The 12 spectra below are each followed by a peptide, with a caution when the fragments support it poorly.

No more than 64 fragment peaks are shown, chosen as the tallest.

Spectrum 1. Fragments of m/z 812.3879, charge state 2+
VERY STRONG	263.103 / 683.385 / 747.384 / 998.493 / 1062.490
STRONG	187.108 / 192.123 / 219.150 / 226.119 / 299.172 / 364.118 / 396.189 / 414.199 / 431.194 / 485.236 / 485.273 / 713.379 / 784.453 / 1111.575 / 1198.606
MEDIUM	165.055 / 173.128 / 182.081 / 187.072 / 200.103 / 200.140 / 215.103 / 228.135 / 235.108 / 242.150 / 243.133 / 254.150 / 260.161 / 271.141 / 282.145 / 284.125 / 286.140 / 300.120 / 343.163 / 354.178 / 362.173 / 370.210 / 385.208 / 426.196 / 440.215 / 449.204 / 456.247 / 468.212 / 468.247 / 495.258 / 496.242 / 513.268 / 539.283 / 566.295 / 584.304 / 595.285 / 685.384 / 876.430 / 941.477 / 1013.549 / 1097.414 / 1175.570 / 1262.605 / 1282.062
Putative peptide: FDVSIGEEPAGRVTM(ox) [highly likely, 85%]; FDVSIGEEP(ox)AGRVTM [less likely, 5%]
Elemental formula: C69H110N18O25S; Intensity explained: 42%; Backbone bonds with an ion: 6 of 14; Taxon: Caenorhabditis elegans; Measured neutral mass: 1622.761 Da
Fragment assignments (best match):
- 226.119: int. PAG
- 235.108: a2
- 263.103: b2
- 362.173: b3
- 431.194: b4-H2O
- 449.204: b4
- 683.385: y7-CH4SO
- 747.384: y7
- 876.430: y8
- 941.477: y9-CH4SO
- 998.493: y10-CH4SO
- 1062.490: y10
- 1111.575: y11-CH4SO
- 1175.570: y11
- 1198.606: y12-CH4SO
- 1262.605: y12

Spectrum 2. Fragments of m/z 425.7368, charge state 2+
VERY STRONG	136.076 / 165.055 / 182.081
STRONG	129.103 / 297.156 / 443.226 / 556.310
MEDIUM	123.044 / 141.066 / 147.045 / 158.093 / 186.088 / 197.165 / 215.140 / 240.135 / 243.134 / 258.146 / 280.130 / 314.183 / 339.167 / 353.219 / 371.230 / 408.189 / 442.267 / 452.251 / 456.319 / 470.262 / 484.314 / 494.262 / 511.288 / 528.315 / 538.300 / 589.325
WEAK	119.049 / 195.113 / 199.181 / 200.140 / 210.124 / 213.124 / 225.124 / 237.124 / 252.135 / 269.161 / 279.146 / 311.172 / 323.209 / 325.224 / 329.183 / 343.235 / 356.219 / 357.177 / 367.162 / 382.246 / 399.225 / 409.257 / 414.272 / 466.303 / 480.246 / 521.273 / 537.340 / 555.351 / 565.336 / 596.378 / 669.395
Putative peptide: KIEAINY [more likely than not, 65%]; NAKELLY [less likely, 15%]
Measured neutral mass: 849.459 Da
Fragment assignments (best match):
- 136.076: immonium Y
- 182.081: y1
- 213.124: b4-NH3(2+)
- 343.235: a3
- 353.219: b3-H2O
- 371.230: b3
- 414.272: a4
- 442.267: b4
- 480.246: y4
- 537.340: b5-H2O
- 555.351: b5
- 669.395: b6

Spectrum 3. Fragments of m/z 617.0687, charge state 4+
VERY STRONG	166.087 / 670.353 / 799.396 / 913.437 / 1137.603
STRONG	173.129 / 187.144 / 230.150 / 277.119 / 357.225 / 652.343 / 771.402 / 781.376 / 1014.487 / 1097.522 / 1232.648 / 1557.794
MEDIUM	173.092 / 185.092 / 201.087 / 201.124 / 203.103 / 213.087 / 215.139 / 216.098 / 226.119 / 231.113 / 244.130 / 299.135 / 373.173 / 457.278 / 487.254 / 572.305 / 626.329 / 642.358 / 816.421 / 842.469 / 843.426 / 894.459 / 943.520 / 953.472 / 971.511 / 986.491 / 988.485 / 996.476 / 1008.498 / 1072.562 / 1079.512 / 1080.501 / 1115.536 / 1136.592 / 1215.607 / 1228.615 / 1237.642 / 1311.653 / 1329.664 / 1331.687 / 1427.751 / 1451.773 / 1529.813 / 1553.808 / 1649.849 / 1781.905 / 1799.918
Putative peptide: SLRPDTENTTITKNIDKTAAEF [almost certain, 99%]
Elemental formula: C105H173N29O39; Intensity explained: 70%; Backbone bonds with an ion: 14 of 21; Taxon: Caenorhabditis elegans; Measured neutral mass: 2464.246 Da
Fragment assignments:
- 166.087: y1
- 173.092: int. TA
- 173.129: a2
- 185.092: int. PD-CO
- 187.144: int. TI-CO
- 201.087: int. AE
- 201.124: b2
- 203.103: int. TT
- 213.087: int. PD
- 215.139: int. TI
- 216.098: int. NT
- 230.150: int. TK
- 244.130: int. DK
- 277.119: y2-H2O
- 357.225: b3
- 373.173: int. TAAE
- 457.278: int. ITKN
- 642.358: a6
- 652.343: b6-H2O
- 670.353: b6
- 771.402: a7
- 781.376: y7
- 799.396: b7
- 894.459: y8
- 913.437: b8
- 986.491: a9
- 996.476: b9-H2O
- 1008.498: y9
- 1014.487: b9
- 1097.522: b10-H2O
- 1115.536: b10
- 1136.592: y10
- 1228.615: b11
- 1237.642: y11
- 1311.653: b12-H2O
- 1329.664: b12
- 1451.773: y13
- 1649.849: y15-NH3
- 1781.905: b16-H2O
- 1799.918: b16

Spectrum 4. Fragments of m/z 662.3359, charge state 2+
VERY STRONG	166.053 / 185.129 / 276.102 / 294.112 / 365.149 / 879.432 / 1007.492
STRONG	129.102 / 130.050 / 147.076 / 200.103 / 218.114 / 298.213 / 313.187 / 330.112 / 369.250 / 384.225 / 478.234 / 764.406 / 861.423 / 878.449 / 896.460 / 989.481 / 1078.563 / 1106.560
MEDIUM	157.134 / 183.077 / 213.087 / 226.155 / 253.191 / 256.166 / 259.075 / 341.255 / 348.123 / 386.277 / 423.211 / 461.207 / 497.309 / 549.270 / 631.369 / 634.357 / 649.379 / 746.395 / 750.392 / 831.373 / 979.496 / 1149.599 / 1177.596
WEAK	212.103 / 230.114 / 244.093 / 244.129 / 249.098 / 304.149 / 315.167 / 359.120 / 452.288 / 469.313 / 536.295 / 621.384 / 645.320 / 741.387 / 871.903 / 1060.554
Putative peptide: EHRLIDDQVAQ [almost certain, 99%]
Elemental formula: C55H90N18O20; Intensity explained: 41%; Backbone bonds with an ion: 8 of 10; Taxon: Caenorhabditis elegans; Measured neutral mass: 1322.657 Da
Fragment assignments:
- 130.050: y1-NH3
- 147.076: y1
- 200.103: y2-H2O
- 218.114: y2
- 249.098: b2-H2O
- 359.120: int. DDQ
- 423.211: b3
- 536.295: b4
- 621.384: a5
- 631.369: b5-H2O
- 649.379: b5
- 746.395: b6-H2O
- 764.406: b6
- 861.423: b7-H2O
- 879.432: b7
- 979.496: a8
- 989.481: b8-H2O
- 1007.492: b8
- 1078.563: a9
- 1106.560: b9
- 1149.599: a10
- 1177.596: b10

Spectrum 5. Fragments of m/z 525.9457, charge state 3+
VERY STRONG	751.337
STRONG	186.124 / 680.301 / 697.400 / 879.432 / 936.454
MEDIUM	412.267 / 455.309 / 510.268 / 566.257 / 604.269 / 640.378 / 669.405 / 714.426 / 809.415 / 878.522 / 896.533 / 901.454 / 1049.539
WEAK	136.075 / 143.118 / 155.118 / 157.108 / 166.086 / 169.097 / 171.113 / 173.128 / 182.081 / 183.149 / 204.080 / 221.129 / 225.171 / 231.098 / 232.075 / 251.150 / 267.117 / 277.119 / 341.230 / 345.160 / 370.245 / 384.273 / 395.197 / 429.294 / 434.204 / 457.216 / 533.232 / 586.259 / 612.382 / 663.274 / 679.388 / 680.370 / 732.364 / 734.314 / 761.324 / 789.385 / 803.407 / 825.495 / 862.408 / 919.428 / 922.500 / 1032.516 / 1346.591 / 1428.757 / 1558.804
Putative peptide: RLAADIGKANDREF [almost certain, 99%]
Elemental formula: C67H110N22O22; Intensity explained: 76%; Backbone bonds with an ion: 9 of 13; Measured neutral mass: 1574.815 Da
Fragment assignments:
- 143.118: int. IG-CO
- 166.086: y1
- 171.113: int. IG
- 186.124: int. GK
- 277.119: y2-H2O
- 341.230: b3
- 370.245: int. IGKA
- 384.273: a4
- 412.267: b4
- 434.204: y3-NH3
- 457.216: int. ANDR
- 510.268: b5-NH3
- 566.257: y4
- 612.382: a6
- 640.378: b6
- 663.274: y5-NH3
- 669.405: a7
- 679.388: b7-H2O
- 680.301: y5
- 680.370: b7-NH3
- 697.400: b7
- 734.314: y6-NH3
- 751.337: y6
- 825.495: b8
- 862.408: y7-NH3
- 878.522: b9-H2O
- 879.432: y7
- 896.533: b9
- 919.428: y8-NH3
- 936.454: y8
- 1032.516: y9-NH3
- 1049.539: y9

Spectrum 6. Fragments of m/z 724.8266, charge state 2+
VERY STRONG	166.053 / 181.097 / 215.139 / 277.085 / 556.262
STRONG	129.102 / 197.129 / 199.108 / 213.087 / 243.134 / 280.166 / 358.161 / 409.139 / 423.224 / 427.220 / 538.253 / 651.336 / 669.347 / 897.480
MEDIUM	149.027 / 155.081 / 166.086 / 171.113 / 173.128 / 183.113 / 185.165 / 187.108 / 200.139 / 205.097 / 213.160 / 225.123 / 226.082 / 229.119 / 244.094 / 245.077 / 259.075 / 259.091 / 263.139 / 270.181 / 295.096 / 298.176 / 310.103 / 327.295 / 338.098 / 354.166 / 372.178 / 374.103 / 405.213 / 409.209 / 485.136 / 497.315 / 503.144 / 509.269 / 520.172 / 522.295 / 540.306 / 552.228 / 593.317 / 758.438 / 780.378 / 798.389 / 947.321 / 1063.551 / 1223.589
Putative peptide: ELPTVEEIENEM(ox) [almost certain, 99%]
Elemental formula: C60H97N13O26S; Intensity explained: 49%; Backbone bonds with an ion: 7 of 11; Taxon: Caenorhabditis elegans; Measured neutral mass: 1447.639 Da
Fragment assignments:
- 166.053: y1
- 215.139: a2
- 225.123: b2-H2O
- 243.134: b2
- 277.085: y2-H2O
- 280.166: int. PTV-H2O
- 295.096: y2
- 298.176: int. PTV
- 354.166: int. EEI-H2O
- 358.161: int. VEE
- 372.178: int. EEI
- 409.139: y3
- 423.224: b4-H2O
- 427.220: int. PTVE
- 520.172: y4-H2O
- 522.295: b5-H2O
- 540.306: b5
- 556.262: int. PTVEE
- 651.336: b6-H2O
- 669.347: b6
- 780.378: b7-H2O
- 798.389: b7

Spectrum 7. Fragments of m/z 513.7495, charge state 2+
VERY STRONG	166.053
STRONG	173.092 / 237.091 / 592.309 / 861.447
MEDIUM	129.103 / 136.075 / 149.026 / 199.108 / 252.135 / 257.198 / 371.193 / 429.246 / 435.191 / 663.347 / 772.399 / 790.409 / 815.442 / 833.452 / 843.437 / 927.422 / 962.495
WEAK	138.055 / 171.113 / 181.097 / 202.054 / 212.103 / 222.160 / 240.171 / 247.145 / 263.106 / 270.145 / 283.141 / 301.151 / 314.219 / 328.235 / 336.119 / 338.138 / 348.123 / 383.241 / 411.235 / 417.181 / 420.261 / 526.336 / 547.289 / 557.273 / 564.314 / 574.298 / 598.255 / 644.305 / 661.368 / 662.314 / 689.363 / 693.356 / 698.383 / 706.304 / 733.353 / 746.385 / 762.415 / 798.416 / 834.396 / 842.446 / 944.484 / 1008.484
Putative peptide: KKGDYPTAM(ox) [almost certain, 99%]
Elemental formula: C44H71N11O15S; Intensity explained: 77%; Backbone bonds with an ion: 7 of 8; Taxon: Caenorhabditis elegans; Measured neutral mass: 1025.484 Da
Fragment assignments:
- 136.075: immonium Y
- 166.053: y1
- 171.113: int. PT-CO
- 173.092: y2-CH4SO
- 181.097: int. PT-H2O
- 199.108: int. PT
- 237.091: y2
- 240.171: b2-NH3
- 252.135: int. PTA-H2O
- 257.198: b2
- 270.145: int. PTA
- 301.151: int. KGD
- 314.219: b3
- 336.119: int. GDY
- 338.138: y3
- 371.193: y4-CH4SO
- 411.235: b4-H2O
- 417.181: y4-H2O
- 429.246: b4
- 435.191: y4
- 564.314: a5
- 574.298: b5-H2O
- 592.309: b5
- 598.255: y5
- 661.368: a6
- 689.363: b6
- 706.304: y7-CH4SO
- 762.415: a7
- 772.399: b7-H2O
- 790.409: b7
- 833.452: a8
- 834.396: y8-CH4SO
- 843.437: b8-H2O
- 861.447: b8

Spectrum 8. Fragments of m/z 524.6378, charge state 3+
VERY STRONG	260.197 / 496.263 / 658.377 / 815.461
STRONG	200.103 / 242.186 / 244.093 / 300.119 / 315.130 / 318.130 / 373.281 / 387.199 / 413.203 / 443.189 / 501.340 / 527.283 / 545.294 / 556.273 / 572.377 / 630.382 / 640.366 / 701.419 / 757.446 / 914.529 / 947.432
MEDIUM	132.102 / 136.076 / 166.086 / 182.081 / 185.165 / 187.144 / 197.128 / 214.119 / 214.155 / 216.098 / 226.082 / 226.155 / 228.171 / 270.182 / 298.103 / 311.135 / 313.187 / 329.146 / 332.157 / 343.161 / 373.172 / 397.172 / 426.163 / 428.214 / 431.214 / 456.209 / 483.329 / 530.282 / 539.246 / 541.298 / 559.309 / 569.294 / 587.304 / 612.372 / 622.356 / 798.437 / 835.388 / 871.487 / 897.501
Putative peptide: VKSETIVNEAQIKL [almost certain, 99%]
Elemental formula: C69H122N18O23; Intensity explained: 70%; Backbone bonds with an ion: 10 of 13; Taxon: Caenorhabditis elegans; Measured neutral mass: 1570.892 Da
Fragment assignments:
- 132.102: y1
- 187.144: y3(2+)
- 200.103: int. AQ
- 214.119: int. VN
- 216.098: int. NE-CO
- 226.082: int. NE-H2O
- 228.171: b2
- 242.186: y2-H2O
- 244.093: int. NE
- 260.197: y2
- 300.119: int. SET-H2O
- 311.135: int. EAQ-H2O
- 313.187: int. AQI
- 315.130: int. NEA
- 318.130: int. SET
- 329.146: int. EAQ
- 343.161: int. VNE
- 373.281: y3
- 431.214: int. SETI
- 443.189: int. NEAQ
- 483.329: y4-H2O
- 501.340: y4
- 527.283: b5-H2O
- 545.294: b5
- 572.377: y5
- 630.382: a6
- 640.366: b6-H2O
- 658.377: b6
- 701.419: y6
- 757.446: b7
- 798.437: y7-NH3
- 815.461: y7
- 871.487: b8
- 897.501: y8-NH3
- 914.529: y8

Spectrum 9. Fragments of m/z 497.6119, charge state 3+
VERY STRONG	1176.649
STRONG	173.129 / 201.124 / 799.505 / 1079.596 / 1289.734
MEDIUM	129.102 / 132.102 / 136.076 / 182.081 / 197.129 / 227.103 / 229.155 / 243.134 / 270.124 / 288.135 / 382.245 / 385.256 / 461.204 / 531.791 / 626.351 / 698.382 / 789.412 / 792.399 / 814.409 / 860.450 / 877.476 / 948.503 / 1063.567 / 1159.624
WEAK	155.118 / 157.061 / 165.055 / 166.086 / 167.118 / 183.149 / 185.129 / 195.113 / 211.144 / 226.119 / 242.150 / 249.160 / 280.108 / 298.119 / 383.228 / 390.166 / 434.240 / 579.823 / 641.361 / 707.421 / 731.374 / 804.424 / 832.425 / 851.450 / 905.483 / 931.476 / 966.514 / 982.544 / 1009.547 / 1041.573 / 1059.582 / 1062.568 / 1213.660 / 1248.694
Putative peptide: KSLAPEYAKAATQL [highly likely, 90%]
Elemental formula: C67H111N17O21; Intensity explained: 17%; Backbone bonds with an ion: 6 of 13; Taxon: Caenorhabditis elegans; Measured neutral mass: 1489.814 Da
Fragment assignments:
- 132.102: y1
- 136.076: immonium Y
- 242.150: y2-H2O
- 243.134: y2-NH3
- 249.160: b5(2+)
- 382.245: b4-H2O
- 383.228: b4-NH3
- 626.351: b6
- 789.412: b7
- 860.450: b8
- 1041.573: b10-H2O
- 1059.582: b10
- 1213.660: b12-H2O

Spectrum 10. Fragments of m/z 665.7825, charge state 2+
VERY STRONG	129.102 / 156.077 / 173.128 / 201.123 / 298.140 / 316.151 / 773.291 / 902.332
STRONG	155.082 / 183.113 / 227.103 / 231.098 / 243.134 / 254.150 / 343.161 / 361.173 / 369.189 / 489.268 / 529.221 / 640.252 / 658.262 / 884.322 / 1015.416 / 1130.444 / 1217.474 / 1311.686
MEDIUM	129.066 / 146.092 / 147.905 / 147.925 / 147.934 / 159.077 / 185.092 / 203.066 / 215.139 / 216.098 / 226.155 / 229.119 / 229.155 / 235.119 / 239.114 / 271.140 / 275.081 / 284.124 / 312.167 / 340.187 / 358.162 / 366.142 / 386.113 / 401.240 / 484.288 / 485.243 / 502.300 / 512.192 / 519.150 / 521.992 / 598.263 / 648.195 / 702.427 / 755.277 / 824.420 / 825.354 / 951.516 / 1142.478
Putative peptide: ISDIEDEC(cam)GGVH [almost certain, 99%]
Elemental formula: C53H83N15O23S; Intensity explained: 57%; Backbone bonds with an ion: 10 of 11; Taxon: Caenorhabditis elegans; Measured neutral mass: 1329.550 Da
Fragment assignments:
- 156.077: y1
- 173.128: a2
- 183.113: b2-H2O
- 201.123: b2
- 203.066: int. SD
- 215.139: int. IE-CO
- 229.119: int. DI
- 243.134: int. IE
- 275.081: int. C(cam)GG
- 298.140: b3-H2O
- 312.167: y3
- 316.151: b3
- 358.162: int. DIE
- 369.189: y4
- 529.221: y5
- 640.252: y6-H2O
- 658.262: y6
- 755.277: y7-H2O
- 773.291: y7
- 884.322: y8-H2O
- 902.332: y8
- 1015.416: y9
- 1130.444: y10
- 1217.474: y11

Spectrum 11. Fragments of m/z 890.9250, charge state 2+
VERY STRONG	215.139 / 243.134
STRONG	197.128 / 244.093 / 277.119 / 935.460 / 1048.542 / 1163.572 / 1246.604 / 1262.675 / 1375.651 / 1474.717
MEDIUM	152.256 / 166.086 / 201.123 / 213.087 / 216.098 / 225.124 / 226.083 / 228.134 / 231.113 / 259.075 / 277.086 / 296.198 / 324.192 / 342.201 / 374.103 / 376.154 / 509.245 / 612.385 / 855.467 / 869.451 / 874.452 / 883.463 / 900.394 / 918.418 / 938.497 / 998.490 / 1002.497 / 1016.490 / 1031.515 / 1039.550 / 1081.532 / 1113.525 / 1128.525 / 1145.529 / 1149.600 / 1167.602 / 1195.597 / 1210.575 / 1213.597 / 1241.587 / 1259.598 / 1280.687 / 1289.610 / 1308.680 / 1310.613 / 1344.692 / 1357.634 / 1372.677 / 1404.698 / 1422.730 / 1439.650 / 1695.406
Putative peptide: ELVEM(ox)DIREQLNEF [almost certain, 99%]
Elemental formula: C76H121N19O28S; Intensity explained: 68%; Backbone bonds with an ion: 10 of 13; Measured neutral mass: 1779.835 Da
Fragment assignments:
- 166.086: y1
- 215.139: a2
- 216.098: int. NE-CO
- 225.124: b2-H2O
- 226.083: int. NE-H2O
- 228.134: int. LN
- 243.134: b2
- 244.093: int. NE
- 259.075: int. EM(ox)-H2O
- 277.086: int. EM(ox)
- 277.119: y2-H2O
- 324.192: b3-H2O
- 342.201: b3
- 376.154: int. VEM(ox)
- 935.460: y7
- 938.497: b8-CH4SO
- 1002.497: b8
- 1031.515: y8-NH3
- 1048.542: y8
- 1113.525: b9-H2O
- 1163.572: y9
- 1195.597: b10-CH4SO
- 1241.587: b10-H2O
- 1246.604: y10-CH4SO
- 1259.598: b10
- 1308.680: b11-CH4SO
- 1310.613: y10
- 1344.692: a11
- 1372.677: b11
- 1375.651: y11-CH4SO
- 1422.730: b12-CH4SO
- 1439.650: y11
- 1474.717: y12-CH4SO

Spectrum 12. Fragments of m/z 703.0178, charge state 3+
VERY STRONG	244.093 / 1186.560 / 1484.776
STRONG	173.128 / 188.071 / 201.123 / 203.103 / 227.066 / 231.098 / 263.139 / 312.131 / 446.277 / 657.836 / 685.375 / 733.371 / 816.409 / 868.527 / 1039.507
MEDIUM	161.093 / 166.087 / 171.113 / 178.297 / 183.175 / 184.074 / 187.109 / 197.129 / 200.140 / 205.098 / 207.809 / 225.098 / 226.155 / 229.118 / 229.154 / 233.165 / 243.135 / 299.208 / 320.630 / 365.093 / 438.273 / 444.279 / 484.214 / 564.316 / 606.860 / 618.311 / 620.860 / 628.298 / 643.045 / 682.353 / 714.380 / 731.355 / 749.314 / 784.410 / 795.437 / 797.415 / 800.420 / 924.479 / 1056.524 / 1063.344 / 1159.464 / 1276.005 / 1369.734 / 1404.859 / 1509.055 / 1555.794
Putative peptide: AVKFPARIDELEDM(ox)LTEN [highly likely, 90%]
Elemental formula: C91H147N23O32S; Intensity explained: 27%; Backbone bonds with an ion: 8 of 17; Taxon: Caenorhabditis elegans; Measured neutral mass: 2106.032 Da
Fragment assignments:
- 171.113: b2
- 244.093: y2-H2O
- 299.208: b3
- 446.277: b4
- 564.316: b10(2+)
- 620.860: b11(2+)
- 682.353: int. PARIDE
- 685.375: b12(2+)
- 816.409: b14(2+)
- 1369.734: b12
- 1484.776: b13

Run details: The sample was sourced from Caenorhabditis elegans. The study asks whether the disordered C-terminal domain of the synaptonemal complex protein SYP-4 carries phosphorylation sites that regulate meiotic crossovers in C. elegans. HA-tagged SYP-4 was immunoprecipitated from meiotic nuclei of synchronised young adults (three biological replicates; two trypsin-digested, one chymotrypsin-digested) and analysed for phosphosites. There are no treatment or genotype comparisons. Enzyme: chymotrypsin.